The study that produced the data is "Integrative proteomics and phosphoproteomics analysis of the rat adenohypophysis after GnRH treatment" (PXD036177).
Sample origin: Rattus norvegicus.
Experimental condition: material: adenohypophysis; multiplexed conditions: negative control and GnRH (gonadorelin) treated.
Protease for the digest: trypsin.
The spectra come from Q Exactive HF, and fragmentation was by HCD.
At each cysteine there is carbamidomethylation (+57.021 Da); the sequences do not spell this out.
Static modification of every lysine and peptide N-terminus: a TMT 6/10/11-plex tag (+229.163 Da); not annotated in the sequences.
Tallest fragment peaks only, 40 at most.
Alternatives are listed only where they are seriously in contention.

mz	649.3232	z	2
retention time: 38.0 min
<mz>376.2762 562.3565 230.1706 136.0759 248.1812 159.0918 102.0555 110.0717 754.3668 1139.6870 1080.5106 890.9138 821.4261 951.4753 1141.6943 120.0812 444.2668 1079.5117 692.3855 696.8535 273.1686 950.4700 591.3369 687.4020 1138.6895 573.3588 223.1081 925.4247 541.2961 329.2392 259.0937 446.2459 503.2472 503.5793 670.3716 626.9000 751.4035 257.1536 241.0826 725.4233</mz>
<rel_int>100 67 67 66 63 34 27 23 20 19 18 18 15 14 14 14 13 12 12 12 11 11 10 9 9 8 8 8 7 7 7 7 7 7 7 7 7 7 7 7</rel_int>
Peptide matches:
1) VDFTEEEIS [0.85]
Modified residues: only the fixed ones; Molecular formula: C54[13C]4H89N10[15N]O22; Calculated mass: 1296.6288 Da; Error: +2.3 ppm; Backbone bonds with an ion: 7 of 8; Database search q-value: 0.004; Neutral mass: 1296.632 Da; Termini: one end was not made by the enzyme; Stretches of unproven order: I8-S9
Peak labels:
102.0555 → E immonium
120.0812 → F immonium
230.1706 → tag ion
329.2392 → b1
444.2668 → b2
591.3369 → b3
692.3855 → b4
821.4261 → b5
950.4700 → b6
1079.5117 → b7